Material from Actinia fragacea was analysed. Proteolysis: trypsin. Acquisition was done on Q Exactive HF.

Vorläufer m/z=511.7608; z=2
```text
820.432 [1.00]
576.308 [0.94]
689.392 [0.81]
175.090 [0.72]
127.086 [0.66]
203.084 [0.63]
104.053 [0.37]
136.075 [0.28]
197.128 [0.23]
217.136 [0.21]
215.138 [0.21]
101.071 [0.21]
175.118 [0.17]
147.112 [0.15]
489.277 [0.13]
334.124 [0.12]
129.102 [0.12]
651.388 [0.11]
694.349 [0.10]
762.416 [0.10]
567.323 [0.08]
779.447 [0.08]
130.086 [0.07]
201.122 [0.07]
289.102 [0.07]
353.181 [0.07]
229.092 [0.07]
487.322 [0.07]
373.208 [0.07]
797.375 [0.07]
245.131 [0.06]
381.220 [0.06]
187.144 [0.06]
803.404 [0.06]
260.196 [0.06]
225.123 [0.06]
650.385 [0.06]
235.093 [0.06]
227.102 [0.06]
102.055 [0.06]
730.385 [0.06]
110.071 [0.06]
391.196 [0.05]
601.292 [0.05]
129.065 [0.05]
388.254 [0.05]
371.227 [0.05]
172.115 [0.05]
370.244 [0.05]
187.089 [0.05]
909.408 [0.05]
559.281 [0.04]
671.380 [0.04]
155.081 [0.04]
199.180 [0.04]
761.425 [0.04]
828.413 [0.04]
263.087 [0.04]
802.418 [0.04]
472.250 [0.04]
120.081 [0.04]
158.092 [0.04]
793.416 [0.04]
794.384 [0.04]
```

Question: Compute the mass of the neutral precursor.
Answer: The calculation (m/z − 1.00728) × 2 returns 1021.507 Da.

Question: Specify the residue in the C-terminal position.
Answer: Arginine, written R.

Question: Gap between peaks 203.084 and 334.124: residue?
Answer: Delta = 131.040; match: methionine (M) (residue mass 131.040).

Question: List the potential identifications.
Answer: AMMLSNSLR (very strong)

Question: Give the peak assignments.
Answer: 175.118 y1, 489.277 y4, 576.308 y5, 689.392 y6, 820.432 y7, 203.084 b2, 334.124 b3, 158.092 y1-NH3, 472.250 y4-NH3, 559.281 y5-NH3, 671.380 y6-H2O, 802.418 y7-H2O, 803.404 y7-NH3, 175.090 a2, 201.122 int LS, 217.136 int ML-CO, 235.093 int MM-CO, 245.131 int ML, 263.087 int MM, 104.053 imm M

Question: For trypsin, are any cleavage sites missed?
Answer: None were missed.